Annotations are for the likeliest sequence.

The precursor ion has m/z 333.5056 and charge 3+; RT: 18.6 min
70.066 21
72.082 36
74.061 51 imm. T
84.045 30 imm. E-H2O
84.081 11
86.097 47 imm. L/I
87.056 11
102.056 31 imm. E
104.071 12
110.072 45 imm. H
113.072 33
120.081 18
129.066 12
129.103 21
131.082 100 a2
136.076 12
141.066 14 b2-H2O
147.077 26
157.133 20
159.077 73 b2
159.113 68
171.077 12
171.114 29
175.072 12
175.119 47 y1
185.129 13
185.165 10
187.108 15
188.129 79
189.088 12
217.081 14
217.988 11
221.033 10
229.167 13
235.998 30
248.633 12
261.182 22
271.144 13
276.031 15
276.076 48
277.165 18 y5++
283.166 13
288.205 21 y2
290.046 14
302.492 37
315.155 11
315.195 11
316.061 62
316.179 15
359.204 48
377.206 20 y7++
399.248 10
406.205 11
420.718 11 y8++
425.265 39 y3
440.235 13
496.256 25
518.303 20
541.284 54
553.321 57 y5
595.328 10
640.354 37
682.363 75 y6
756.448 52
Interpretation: GTSAEGAHLR - 99%
Modified residues: none
Molecular formula: C40H67N15O15
Calculated monoisotopic mass: 997.4941 Da
Precursor mass error: +0.9 ppm
Bond coverage: 7 of 9
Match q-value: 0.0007
Source protein: Rab3 GTPase-activating protein catalytic subunit (RAB3GAP1, Q15042)
Protein positions: 662-671
Precursor neutral mass: 997.495 Da

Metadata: Sample from Homo sapiens. The sample: extract: MHC class I immunoprecipitated peptides. Digestion protocol: none (no protease). Data acquired on orbitrap.